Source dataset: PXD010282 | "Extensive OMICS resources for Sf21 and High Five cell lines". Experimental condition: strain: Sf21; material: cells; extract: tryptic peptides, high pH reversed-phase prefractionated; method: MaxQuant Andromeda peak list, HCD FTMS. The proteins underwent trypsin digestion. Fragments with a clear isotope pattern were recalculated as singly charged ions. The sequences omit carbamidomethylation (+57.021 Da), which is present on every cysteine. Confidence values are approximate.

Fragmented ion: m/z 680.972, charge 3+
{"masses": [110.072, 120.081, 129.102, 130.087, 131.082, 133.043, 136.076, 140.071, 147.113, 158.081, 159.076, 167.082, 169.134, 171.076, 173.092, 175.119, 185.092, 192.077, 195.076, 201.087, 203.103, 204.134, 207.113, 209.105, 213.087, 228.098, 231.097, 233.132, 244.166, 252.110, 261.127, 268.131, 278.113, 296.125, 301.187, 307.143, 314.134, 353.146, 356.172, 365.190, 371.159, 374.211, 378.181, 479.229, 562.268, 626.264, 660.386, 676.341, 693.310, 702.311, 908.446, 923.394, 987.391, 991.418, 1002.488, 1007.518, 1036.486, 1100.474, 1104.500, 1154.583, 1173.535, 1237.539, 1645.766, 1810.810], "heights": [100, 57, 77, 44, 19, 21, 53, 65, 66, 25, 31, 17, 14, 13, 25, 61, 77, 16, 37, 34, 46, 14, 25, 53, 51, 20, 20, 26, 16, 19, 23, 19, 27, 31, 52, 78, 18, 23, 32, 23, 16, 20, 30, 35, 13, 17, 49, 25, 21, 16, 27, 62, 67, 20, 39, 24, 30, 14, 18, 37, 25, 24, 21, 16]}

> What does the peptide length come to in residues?
18 residues in total.

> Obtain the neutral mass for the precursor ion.
It comes to 2039.894 Da, via (m/z − 1.00728) × 3.

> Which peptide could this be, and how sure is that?
ETTGSTLNHITEMM[Oxidation]TACK
Confidence in the match: very likely
Could also be: ETTGSTLNHITEM[Oxidation]MTACK - long shot

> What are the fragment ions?
y1+ 147.11; y2+ 307.14; y3+ 378.18; y4+ 479.23; y5+ 626.26; y8+ 987.39; y9+ 1100.47; y10+ 1237.54; y16+ 1810.81; b2+ 231.10; y1-H2O+ 129.10; y1-NH3+ 130.09; y5-CH4SO+ 562.27; y6-CH4SO+ 693.31; y8-CH4SO+ 923.39; y9-CH4SO+ 1036.49; y10-CH4SO+ 1173.54; y15-CH4SO+ 1645.77; b2-H2O+ 213.09; b3-H2O+ 314.13; b4-H2O+ 371.16; a2+ 203.10; immonium H 110.07; immonium C(cam) 133.04

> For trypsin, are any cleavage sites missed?
Missed sites: 0.

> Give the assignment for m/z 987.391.
At m/z 987.391: y8+, corresponding to the last 8 residues (TEMMTACK), charge 1+.

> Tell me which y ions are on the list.
y1, y2, y3, y4, y5, y8, y9, y10 and y16.

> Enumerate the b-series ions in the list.
b2.